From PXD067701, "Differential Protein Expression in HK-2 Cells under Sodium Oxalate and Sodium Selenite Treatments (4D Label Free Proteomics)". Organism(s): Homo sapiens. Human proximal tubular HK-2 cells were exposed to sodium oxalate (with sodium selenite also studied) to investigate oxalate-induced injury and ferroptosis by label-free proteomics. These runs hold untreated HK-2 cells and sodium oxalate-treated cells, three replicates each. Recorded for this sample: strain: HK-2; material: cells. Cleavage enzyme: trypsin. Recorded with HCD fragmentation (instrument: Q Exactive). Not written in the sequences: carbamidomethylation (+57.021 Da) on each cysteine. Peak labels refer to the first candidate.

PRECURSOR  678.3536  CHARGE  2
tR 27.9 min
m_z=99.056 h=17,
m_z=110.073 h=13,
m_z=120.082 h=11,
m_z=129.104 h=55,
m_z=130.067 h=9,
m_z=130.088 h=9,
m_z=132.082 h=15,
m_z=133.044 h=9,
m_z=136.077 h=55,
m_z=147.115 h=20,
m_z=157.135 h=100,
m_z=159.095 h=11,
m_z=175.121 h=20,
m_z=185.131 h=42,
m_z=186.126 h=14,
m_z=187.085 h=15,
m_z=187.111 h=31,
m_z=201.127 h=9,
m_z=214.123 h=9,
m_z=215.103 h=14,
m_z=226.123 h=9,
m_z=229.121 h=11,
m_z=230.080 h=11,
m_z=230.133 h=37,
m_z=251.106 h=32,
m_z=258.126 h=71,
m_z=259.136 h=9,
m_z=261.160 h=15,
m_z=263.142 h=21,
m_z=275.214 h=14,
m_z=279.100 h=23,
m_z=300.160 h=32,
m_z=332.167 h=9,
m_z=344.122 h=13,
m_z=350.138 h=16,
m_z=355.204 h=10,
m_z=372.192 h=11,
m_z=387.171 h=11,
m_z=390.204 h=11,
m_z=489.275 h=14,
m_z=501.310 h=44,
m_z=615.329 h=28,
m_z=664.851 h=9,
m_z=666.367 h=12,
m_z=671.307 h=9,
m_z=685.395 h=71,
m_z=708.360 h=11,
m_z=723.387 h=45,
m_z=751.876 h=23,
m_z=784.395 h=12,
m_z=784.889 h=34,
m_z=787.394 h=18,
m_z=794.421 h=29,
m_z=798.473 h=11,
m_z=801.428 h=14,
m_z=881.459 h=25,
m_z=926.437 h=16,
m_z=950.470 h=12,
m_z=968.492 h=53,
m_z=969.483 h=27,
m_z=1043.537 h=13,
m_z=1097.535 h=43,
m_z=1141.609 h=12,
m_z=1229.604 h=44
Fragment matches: 147.115: y1; 261.160: y2; 390.204: y3; 489.275: y4; 685.395: y6; 798.473: y7; 1141.609: y10; 215.103: b2; 671.307: b6; 129.104: y1-H2O; 130.088: y1-NH3; 372.192: y3-H2O; 187.111: a2
Match: DVNDNIPVVENK
Confidence in the match: 90%
Other contenders: none
Molecular formula: C57H94N16O22; Calculated monoisotopic mass: 1354.6729 Da; Share of listed intensity explained: 19%; Bond coverage: 7 of 11; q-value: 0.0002; Source protein: Desmoglein-2 (DSG2, Q14126); Location: 264-275; Species: Homo sapiens; Termini: one end was not made by the enzyme; Residues the ladder does not order: D1-V2, N3-N5, P7-V8